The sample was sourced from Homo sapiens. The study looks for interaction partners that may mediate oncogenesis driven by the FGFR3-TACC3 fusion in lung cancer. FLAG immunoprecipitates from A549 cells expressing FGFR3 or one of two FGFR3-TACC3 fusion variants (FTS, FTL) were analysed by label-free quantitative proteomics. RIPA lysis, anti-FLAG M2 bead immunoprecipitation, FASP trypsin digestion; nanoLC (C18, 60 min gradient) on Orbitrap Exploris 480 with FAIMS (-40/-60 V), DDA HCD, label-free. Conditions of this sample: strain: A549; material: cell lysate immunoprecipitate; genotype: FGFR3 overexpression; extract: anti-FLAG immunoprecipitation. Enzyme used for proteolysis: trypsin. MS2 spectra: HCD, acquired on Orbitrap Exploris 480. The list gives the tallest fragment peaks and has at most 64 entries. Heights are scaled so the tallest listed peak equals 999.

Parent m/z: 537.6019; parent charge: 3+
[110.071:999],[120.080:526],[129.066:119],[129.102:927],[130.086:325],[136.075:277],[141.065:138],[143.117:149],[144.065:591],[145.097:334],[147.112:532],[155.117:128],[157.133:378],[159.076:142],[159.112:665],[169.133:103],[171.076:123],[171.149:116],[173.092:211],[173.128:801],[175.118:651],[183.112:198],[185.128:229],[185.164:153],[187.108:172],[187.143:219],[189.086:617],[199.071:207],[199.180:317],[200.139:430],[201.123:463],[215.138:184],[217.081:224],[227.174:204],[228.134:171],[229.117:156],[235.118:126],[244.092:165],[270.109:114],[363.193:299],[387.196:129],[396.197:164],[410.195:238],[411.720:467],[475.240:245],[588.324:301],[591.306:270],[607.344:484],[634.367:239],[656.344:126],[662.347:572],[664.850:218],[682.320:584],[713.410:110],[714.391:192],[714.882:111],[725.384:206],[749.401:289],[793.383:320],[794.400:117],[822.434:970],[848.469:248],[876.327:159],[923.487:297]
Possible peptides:
  DTGTEALTPHIWNR: 0.99
Share of listed intensity explained: 27%
Cleavages seen: 7 of 13
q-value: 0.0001
Protein match: Protein PRRC2A (PRRC2A, P48634)
Protein positions: 1600-1613
Protein's organism: Homo sapiens
Measured neutral mass: 1609.784 Da
Order not fixed by the main ion series: D1-T2, G3-L7, W12-N13
Annotated peaks: 110.071: imm. H; 175.118: y1; 189.086: a2; 199.071: b2-18; 217.081: b2; 363.193: y5(2+); 411.720: y6(2+); 475.240: y3; 588.324: y4; 725.384: y5; 822.434: y6; 923.487: y7